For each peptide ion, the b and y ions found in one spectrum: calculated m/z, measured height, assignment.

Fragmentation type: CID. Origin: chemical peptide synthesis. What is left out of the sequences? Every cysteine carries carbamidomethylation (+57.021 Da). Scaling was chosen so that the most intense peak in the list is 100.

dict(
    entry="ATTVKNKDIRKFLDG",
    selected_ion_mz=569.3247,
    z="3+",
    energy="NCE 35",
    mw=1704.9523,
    moz=np.array([173.092, 191.066, 251.155, 274.140, 290.160, 304.150, 308.177, 368.211, 372.224, 373.208, 424.753, 429.738, 451.219, 482.267, 486.280, 501.303, 564.330, 579.314, 603.336, 615.346, 628.378, 667.383, 701.912, 716.917, 735.415, 743.441, 758.454, 767.441, 815.967, 817.965, 848.499, 858.468, 963.526, 971.552, 1091.621, 1205.664]),
    int=np.array([1, 1, 1, 1, 1, 1, 1, 1, 1, 2, 100, 1, 1, 4, 1, 1, 1, 1, 3, 1, 1, 3, 1, 6, 1, 1, 6, 13, 1, 1, 1, 31, 1, 1, 1, 1]),
    annotation=["b2", "y2", "b5 2+", "b3", "y5 2+", "y3", "b6 2+", "y6 2+", "b7 2+", "b4", "y7 2+", "b8 2+", "y4", "y8 2+", "b9 2+", "b5", "b10 2+", "y5", "y10 2+", "b6", "b11 2+", "y11 2+", "b12 2+", "y12 2+", "y6", "b7", "b13 2+", "y13 2+", "b14 2+", "y14 2+", "y7", "b8", "y8", "b9", "y9", "y10"]
)

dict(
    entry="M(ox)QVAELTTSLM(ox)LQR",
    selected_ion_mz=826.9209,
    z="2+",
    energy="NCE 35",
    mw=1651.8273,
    moz=np.array([276.101, 303.178, 375.170, 416.262, 446.207, 483.258, 563.297, 575.249, 604.321, 676.381, 688.333, 689.374, 753.403, 763.413, 789.381, 864.461, 890.429, 965.508, 977.461, 1078.593, 1090.545, 1207.635, 1237.580, 1278.672, 1350.664, 1377.741, 1478.723, 1505.799]),
    int=np.array([12, 8, 36, 18, 17, 2, 61, 19, 2, 65, 37, 14, 4, 67, 38, 65, 14, 100, 14, 57, 24, 40, 19, 64, 10, 27, 13, 2]),
    annotation=["b2", "y2", "b3", "y3", "b4", "y8 2+", "y4", "b5", "y10 2+", "y5", "b6", "y12 2+", "y13 2+", "y6", "b7", "y7", "b8", "y8", "b9", "y9", "b10", "y10", "b11", "y11", "b12", "y12", "b13", "y13"]
)

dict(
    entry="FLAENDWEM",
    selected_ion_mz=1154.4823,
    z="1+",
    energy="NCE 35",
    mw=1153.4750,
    moz=np.array([332.197, 461.239, 465.180, 575.282, 580.207, 690.309, 694.250, 823.293, 876.389, 894.330, 1005.431, 1007.414]),
    int=np.array([1, 4, 2, 8, 1, 25, 11, 17, 72, 36, 100, 8]),
    annotation=["b3", "b4", "y3", "b5", "y4", "b6", "y5", "y6", "b7", "y7", "b8", "y8"]
)

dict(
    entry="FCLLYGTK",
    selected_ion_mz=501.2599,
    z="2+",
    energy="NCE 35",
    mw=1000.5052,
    moz=np.array([234.626, 308.106, 347.710, 421.190, 427.726, 468.245, 534.274, 581.329, 694.413, 697.338, 754.359, 854.444, 855.407]),
    int=np.array([1, 100, 1, 37, 1, 51, 13, 84, 68, 9, 2, 36, 12]),
    annotation=["y4 2+", "b2", "y6 2+", "b3", "y7 2+", "y4", "b4", "y5", "y6", "b5", "b6", "y7", "b7"]
)

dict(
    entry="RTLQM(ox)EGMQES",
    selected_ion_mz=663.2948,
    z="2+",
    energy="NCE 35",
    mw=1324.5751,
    moz=np.array([235.092, 258.156, 363.151, 371.240, 388.192, 416.703, 482.223, 494.192, 499.299, 546.252, 551.213, 610.774, 646.334, 680.256, 775.377, 827.291, 832.398, 955.350, 963.439, 1068.434, 1091.497, 1169.481, 1220.540]),
    int=np.array([1, 3, 4, 4, 1, 1, 2, 1, 13, 12, 1, 100, 5, 1, 3, 8, 3, 3, 18, 1, 13, 1, 1]),
    annotation=["y2", "b2", "y3", "b3", "b6 2+", "b7 2+", "b8 2+", "y4", "b4", "b9 2+", "y5", "b10 2+", "b5", "y6", "b6", "y7", "b7", "y8", "b8", "y9", "b9", "y10", "b10"]
)

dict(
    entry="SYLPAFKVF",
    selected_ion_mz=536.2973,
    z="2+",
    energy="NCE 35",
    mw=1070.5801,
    moz=np.array([166.086, 251.103, 265.155, 306.181, 354.708, 364.187, 393.250, 404.224, 411.250, 453.758, 461.239, 492.781, 540.318, 611.355, 679.345, 708.408, 807.440, 821.492, 906.508, 984.555]),
    int=np.array([3, 35, 2, 1, 12, 39, 3, 1, 23, 4, 1, 1, 1, 2, 3, 100, 3, 11, 12, 1]),
    annotation=["y1", "b2", "y2", "y5 2+", "y6 2+", "b3", "y3", "b7 2+", "y7 2+", "b8 2+", "b4", "y8 2+", "y4", "y5", "b6", "y6", "b7", "y7", "b8", "y8"]
)

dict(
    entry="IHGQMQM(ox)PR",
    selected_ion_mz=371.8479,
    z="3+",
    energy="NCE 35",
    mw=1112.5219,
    moz=np.array([126.079, 136.589, 175.119, 210.107, 218.619, 251.150, 272.172, 274.136, 284.139, 308.172, 339.657, 348.168, 403.686, 419.207, 421.686, 432.197, 436.230, 470.212, 500.726, 547.266, 567.271, 678.306, 695.329, 806.365, 842.365]),
    int=np.array([1, 6, 6, 6, 2, 7, 60, 16, 12, 2, 40, 69, 2, 100, 43, 4, 19, 3, 2, 36, 18, 2, 4, 1, 4]),
    annotation=["b2 2+", "y2 2+", "y1", "y3 2+", "b4 2+", "b2", "y2", "y4 2+", "b5 2+", "b3", "y5 2+", "b6 2+", "y6 2+", "y3", "b7 2+", "y7 2+", "b4", "b8 2+", "y8 2+", "y4", "b5", "y5", "b6", "y6", "b7"]
)

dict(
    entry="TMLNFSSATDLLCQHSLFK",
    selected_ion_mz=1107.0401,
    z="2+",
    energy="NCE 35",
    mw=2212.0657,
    moz=np.array([407.265, 460.222, 494.297, 573.310, 607.291, 631.356, 681.348, 694.323, 716.866, 759.415, 760.382, 781.355, 803.898, 852.392, 860.395, 877.433, 919.445, 934.454, 953.440, 960.453, 1032.530, 1033.987, 1056.516, 1068.467, 1145.614, 1181.551, 1260.641, 1294.635, 1361.688, 1432.725, 1454.665, 1519.757, 1582.724, 1606.789, 1719.783, 1753.858, 1806.815, 1867.901, 1919.899]),
    int=np.array([6, 21, 22, 28, 14, 28, 4, 7, 4, 21, 10, 4, 10, 16, 10, 34, 97, 48, 14, 17, 80, 64, 32, 79, 100, 12, 52, 21, 57, 41, 4, 52, 6, 43, 15, 14, 8, 8, 8]),
    annotation=["y3", "b4", "y4", "y9 2+", "b5", "y5", "y11 2+", "b6", "y12 2+", "y6", "y13 2+", "b7", "y14 2+", "b8", "b15 2+", "y15 2+", "y7", "y16 2+", "b9", "b17 2+", "y8", "b18 2+", "y18 2+", "b10", "y9", "b11", "y10", "b12", "y11", "y12", "b13", "y13", "b14", "y14", "b15", "y15", "b16", "y16", "b17"]
)